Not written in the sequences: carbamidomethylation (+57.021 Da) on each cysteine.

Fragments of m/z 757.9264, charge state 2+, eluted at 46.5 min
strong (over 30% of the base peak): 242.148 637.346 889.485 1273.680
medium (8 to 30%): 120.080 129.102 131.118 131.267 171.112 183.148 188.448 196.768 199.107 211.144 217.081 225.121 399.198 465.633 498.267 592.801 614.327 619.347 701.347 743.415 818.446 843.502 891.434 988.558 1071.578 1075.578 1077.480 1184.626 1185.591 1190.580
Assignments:
619.347,y5
818.446,y7 +AQ
889.485,y8 +A
988.558,y9 +V
1075.578,y10 +S
1273.680,y12 +PT
637.346,y12++
242.148,b2 +LQ
225.121,b2-NH3
171.112,VA internal
183.148,PL-CO internal
199.107,PT internal
211.144,PL internal
120.080,Imm-F
Likeliest peptide: LQPTSVAAQFSPLR
Confidence: fairly high
Alternative assignments: n/a
Mods: none | Chemical formula: C68H111N19O20 | Monoisotopic mass: 1513.8253 Da | Precursor mass error: +8.6 ppm | Bonds covered: 6 of 13 | Source protein: uS12 prolyl 3-hydroxylase (C17G10.1, Q09973) | Position in protein: 193-206 | Species: Caenorhabditis elegans | Measured neutral mass: 1513.838 Da | Residues whose order the peaks leave open: L1-Q2, P3-T4, A8-Q9, F10-R14

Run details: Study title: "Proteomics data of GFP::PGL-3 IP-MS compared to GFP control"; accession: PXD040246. Organism(s): Caenorhabditis elegans. Sample details: material: embryos; treatment: heat stress (26 °C); extract: GFP-Trap immunoprecipitation. Cleaved with trypsin. Data were collected with HCD fragmentation on Orbitrap Exploris 480.